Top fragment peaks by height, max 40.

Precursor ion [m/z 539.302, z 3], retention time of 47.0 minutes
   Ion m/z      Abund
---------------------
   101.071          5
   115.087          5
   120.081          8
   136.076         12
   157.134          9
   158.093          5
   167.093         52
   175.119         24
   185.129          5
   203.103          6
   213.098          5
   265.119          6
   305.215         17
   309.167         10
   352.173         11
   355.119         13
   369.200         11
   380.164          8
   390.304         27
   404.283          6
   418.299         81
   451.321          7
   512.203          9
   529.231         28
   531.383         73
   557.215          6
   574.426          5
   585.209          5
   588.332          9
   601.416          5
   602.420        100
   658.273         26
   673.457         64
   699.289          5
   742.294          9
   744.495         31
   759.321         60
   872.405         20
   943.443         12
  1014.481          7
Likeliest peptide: [TMTpro]-ILAAALTEC[Carbamidomethyl]H[Carbamidomethyl]R
Posterior probability: 90%
PTMs: a TMTpro tag on the N-terminus, carbamidomethylation on C9 and carbamidomethylation on H10
Chemical formula: C63[13C]7H119N19[15N]2O20S
Backbone bonds with an ion: 10 of 10
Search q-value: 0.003
From protein: Ran GTPase-activating protein 1 (RANGAP1, P46060)
Location: 161-171
Precursor neutral mass: 1614.884 Da
Ion assignments:
* 175.119 = y1+
* 369.200 = y2+
* 529.231 = y3+
* 265.119 = y3++
* 658.273 = y4+
* 759.321 = y5+
* 380.164 = y5++
* 872.405 = y6+
* 943.443 = y7+
* 1014.481 = y8+
* 418.299 = b1+
* 531.383 = b2+
* 602.420 = b3+
* 673.457 = b4+
* 744.495 = b5+
* 158.093 = y1-NH3+
* 352.173 = y2-NH3+
* 512.203 = y3-NH3+
* 742.294 = y5-NH3+
* 390.304 = a1+
* 574.426 = a3+
* 157.134 = int(LA-CO)
* 185.129 = int(LA)
* 355.119 = int(C[Carbamidomethyl]H[Carbamidomethyl])
* 585.209 = int(TEC[Carbamidomethyl]H[Carbamidomethyl])
* 305.215 = cleaved tag

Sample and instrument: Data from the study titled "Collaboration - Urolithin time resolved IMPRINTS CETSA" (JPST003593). The specimen is from Homo sapiens. Experimental condition: strain: HEK293; material: cells; fraction: 18. The peptides come from proteins digested with trypsin. For these measurements the instrument was Q Exactive and fragmentation was done by HCD.